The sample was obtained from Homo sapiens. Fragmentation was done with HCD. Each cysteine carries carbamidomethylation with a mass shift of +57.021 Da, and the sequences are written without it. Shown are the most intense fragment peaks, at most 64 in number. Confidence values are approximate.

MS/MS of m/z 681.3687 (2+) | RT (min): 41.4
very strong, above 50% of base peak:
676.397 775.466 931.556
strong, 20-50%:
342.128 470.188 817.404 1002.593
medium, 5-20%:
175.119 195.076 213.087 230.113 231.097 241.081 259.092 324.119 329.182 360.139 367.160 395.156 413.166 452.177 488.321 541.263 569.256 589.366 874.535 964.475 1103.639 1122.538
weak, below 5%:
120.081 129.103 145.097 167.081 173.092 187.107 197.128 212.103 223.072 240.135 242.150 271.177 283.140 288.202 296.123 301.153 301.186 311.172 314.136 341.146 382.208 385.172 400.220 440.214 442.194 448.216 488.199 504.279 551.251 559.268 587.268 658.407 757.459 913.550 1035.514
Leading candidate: EETAGVVSTSLIR
ID confidence: 99%
PTMs: none | Formula: C57H100N16O22 | Share of listed intensity explained: 72% | Taxon: Homo sapiens | Observed mass: 1360.723 Da | Order not shown by the fragments: S10-L11
Interpreted peaks: 175.119 (y1 +R), 288.202 (y2 +I), 488.321 (y4 +SL), 589.366 (y5 +T), 676.397 (y6 +S), 775.466 (y7 +V), 874.535 (y8 +V), 931.556 (y9 +G), 1002.593 (y10 +A), 1103.639 (y11 +T), 259.092 (b2 +EE), 360.139 (b3 +T), 488.199 (b5 +AG), 587.268 (b6 +V), 271.177 (y2-NH3), 757.459 (y7-H2O), 913.550 (y9-H2O), 241.081 (b2-H2O), 342.128 (b3-H2O), 413.166 (b4-H2O), 470.188 (b5-H2O), 569.256 (b6-H2O), 231.097 (a2), 559.268 (a6), 145.097 (TA-CO internal), 173.092 (TA internal), 187.107 (VS internal), 212.103 (TAG-H2O internal), 230.113 (TAG internal), 329.182 (TAGV internal)